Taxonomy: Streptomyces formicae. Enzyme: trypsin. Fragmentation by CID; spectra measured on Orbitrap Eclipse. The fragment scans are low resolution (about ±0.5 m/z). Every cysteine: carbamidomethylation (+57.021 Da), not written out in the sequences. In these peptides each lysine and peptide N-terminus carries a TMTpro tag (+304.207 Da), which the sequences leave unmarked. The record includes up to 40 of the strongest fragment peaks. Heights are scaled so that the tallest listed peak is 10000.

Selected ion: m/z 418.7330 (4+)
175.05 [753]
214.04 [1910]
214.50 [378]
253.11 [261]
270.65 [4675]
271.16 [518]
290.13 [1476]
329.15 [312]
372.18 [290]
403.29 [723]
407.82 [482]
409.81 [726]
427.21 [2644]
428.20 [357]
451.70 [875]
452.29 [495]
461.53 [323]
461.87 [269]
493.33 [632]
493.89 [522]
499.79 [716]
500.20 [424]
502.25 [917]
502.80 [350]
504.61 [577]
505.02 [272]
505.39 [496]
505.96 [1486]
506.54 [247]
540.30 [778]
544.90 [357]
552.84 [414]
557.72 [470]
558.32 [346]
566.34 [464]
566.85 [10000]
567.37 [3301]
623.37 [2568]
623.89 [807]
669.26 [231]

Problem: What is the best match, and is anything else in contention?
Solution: LREQATELHDR - very strong, 99%

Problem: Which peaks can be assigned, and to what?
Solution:
  175.05 y1+
  214.04 y3++
  270.65 y4++
  290.13 y2+
  427.21 y3+
  428.20 y3+ M+1
  451.70 b5++
  502.25 b6++
  540.30 y4+
  566.85 b7++
  623.37 b8++
  669.26 y5+

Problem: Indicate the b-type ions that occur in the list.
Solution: b5, b6, b7 and b8.

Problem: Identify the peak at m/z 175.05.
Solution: Assignment for m/z 175.05: y1+, i.e. the last residue (R), charge 1+.

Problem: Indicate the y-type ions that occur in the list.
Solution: y1, y2, y3, y4 and y5.

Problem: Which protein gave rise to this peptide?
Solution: Putative dehydrogenase (KY5_4852c, A0A291QDI8), residues 38 to 48.